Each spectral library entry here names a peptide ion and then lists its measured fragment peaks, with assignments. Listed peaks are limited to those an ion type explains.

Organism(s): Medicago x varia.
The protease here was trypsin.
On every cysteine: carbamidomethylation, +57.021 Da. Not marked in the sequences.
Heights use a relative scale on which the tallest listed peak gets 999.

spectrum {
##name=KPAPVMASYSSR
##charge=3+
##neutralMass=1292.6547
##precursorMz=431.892
|| ProductMz || Relative intensity || ion ||
|| 104.053 || 468 || imm(M) ||
|| 136.076 || 999 || imm(Y) ||
|| 175.119 || 498 || y1 ||
|| 226.155 || 215 || b2 ||
|| 297.193 || 237 || b3 ||
|| 349.182 || 409 || y3 ||
|| 493.312 || 886 || b5 ||
|| 512.246 || 201 || y4 ||
|| 583.283 || 279 || y11(2+) ||
|| 599.277 || 281 || y5 ||
|| 670.314 || 258 || y6 ||
}
Probability: 90%